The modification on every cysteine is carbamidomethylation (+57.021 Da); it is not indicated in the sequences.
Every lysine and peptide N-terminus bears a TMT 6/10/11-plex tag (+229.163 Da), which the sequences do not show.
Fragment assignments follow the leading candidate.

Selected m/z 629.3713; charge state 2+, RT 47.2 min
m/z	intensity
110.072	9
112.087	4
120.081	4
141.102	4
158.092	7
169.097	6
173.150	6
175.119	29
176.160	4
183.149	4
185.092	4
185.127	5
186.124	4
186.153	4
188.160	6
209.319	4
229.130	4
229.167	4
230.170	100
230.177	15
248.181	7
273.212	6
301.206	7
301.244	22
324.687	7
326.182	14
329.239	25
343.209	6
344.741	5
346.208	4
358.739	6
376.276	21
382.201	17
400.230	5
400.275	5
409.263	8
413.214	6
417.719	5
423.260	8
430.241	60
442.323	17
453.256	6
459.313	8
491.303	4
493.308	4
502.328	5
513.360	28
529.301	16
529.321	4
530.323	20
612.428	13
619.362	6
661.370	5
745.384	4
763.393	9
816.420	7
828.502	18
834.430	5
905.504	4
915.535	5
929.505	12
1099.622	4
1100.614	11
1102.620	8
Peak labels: cleaved tag 230.170, y_4 430.241, y_1 175.119, b_3 513.360, b_1 329.239, a_1 301.244, b_6 828.502, b_2 442.323, y_3-NH3 326.182, b_4 612.428, y_9 929.505, y_1-NH3 158.092, y_8 816.420, y_3 343.209, y_4-NH3 413.214, b_7 915.535, R-NH3 immonium 112.087, y_2-NH3 229.130, y_7 745.384
Best candidate: VLAVTDSPAR
Estimated confidence: almost certain
Molecular formula: C52[13C]4H97N14[15N]O17 | Precursor error: -0.9 ppm | Share of listed intensity explained: 55% | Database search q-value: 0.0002 | Observed mass: 1256.728 Da | Residues whose order the peaks leave open: T5-D6, P8-A9

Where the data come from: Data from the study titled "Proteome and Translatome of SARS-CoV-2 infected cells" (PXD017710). The sample derives from Homo sapiens. Enzyme used for proteolysis: trypsin. Precursors were fragmented using HCD; instrument: Q Exactive HF.